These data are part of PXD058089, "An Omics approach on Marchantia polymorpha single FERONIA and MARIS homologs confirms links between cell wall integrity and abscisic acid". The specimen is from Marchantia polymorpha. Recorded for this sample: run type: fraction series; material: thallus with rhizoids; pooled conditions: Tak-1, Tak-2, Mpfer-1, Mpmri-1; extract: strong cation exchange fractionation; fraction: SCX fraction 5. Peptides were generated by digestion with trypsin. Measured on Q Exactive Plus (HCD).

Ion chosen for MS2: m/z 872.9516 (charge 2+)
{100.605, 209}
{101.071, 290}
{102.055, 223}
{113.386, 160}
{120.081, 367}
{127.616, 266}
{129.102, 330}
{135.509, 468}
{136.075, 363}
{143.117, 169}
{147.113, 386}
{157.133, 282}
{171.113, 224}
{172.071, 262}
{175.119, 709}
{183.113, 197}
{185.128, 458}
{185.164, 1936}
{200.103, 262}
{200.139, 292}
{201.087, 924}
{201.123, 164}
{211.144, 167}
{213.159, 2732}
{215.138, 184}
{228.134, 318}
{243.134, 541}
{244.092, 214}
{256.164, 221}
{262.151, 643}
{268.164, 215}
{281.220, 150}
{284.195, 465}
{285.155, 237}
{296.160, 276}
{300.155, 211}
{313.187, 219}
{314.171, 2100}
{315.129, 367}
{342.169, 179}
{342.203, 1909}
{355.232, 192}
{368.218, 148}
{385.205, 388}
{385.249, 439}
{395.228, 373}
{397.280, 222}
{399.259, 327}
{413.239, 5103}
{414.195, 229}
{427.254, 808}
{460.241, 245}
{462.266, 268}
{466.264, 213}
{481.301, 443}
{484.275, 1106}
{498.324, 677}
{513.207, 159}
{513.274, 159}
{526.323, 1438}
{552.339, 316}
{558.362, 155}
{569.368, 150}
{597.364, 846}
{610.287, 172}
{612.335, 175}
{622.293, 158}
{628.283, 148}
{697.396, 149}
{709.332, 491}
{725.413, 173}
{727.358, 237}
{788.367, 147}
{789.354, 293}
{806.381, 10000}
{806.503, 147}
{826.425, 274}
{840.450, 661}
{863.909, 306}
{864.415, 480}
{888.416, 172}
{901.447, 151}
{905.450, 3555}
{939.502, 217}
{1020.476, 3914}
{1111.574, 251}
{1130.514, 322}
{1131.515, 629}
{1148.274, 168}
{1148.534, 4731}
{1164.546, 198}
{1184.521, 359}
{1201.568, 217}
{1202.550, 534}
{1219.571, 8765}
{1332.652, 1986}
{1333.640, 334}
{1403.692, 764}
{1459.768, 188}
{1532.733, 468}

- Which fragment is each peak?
    101.071 immonium Q
  102.055 immonium E
  157.133 int AI-CO
  175.119 y1
  183.113 int SI-H2O
  185.128 int AI
  185.164 a2
  200.103 int AQ
  201.087 int EA
  201.123 int SI
  213.159 b2
  215.138 int LE-CO
  243.134 int LE
  244.092 int QD
  256.164 int AIA
  262.151 y2
  296.160 int LEA-H2O
  313.187 int IAQ
  314.171 int LEA
  315.129 int AQD
  342.203 b3
  385.205 int EAIA
  395.228 b4-H2O
  413.239 b4
  414.195 int AQDV
  427.254 int LEAI
  462.266 y4
  498.324 a5
  526.323 b5
  569.368 a6
  597.364 b6
  610.287 y11^2
  622.293 y5
  709.332 y6
  725.413 b7
  788.367 y7-H2O
  789.354 y7-NH3
  806.381 y7
  840.450 b8
  888.416 y8-NH3
  905.450 y8
  1020.476 y9
  1130.514 y10-H2O
  1131.515 y10-NH3
  1148.534 y10
  1201.568 y11-H2O
  1202.550 y11-NH3
  1219.571 y11
  1332.652 y12
  1403.692 y13
  1532.733 y14

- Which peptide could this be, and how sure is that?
  VLEAIAQDVPSC(+57.02)SISR, probability 0.99

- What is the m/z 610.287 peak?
  m/z 610.287 corresponds to y11^2, i.e. the last 11 residues (AQDVPSCSISR), charge 2+.

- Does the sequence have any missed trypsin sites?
  None were missed.

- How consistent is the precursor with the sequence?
  The deviation from the calculated m/z of 872.9485 is +3.5 ppm.

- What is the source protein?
  Tyrosine--tRNA ligase (AXG93_4278s1140, A0A176W3P8), residues 484 to 499; the same sequence is also encoded elsewhere (other genes: 1).